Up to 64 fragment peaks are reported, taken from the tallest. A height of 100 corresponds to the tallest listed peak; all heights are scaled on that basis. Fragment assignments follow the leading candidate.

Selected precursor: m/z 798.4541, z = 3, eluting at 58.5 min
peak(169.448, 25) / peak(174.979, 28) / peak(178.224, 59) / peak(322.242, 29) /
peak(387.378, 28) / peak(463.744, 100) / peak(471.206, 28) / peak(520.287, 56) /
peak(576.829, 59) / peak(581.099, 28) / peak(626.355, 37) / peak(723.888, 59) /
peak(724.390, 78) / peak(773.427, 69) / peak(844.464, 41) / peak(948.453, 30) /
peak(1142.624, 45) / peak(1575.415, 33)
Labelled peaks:
463.744  b9^2
520.287  b10^2
576.829  b11^2
626.355  b12^2
773.427  y7
844.464  y8
1142.624  y11
Leading candidate: HLAGELAPHILVNAIAPGLFPSR
How sure: highly likely
Modifications: none | Chemical formula: C111H177N31O28 | Calculated mass: 2392.3379 Da | Precursor error: +1.1 ppm | Explained intensity: 49% | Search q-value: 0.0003 | Taxon: Mycolicibacterium smegmatis | Observed mass: 2392.340 Da | Order not fixed by the main ion series: H1-H9, N13-I15, P17-R23

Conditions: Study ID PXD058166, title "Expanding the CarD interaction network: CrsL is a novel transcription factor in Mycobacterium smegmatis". The sample originates from Mycolicibacterium smegmatis. Sample conditions: material: cells; genotype: ApeB-FLAG; treatment: anhydrotetracycline induction; dose: 10 ng/mL anhydrotetracycline; time: stationary phase (24 h); medium: Middlebrook 7H9 with 0.2% glycerol and 0.05% Tween 80; extract: anti-FLAG immunoprecipitation eluate. The sample was digested using trypsin. Measured on Orbitrap Fusion Lumos (HCD).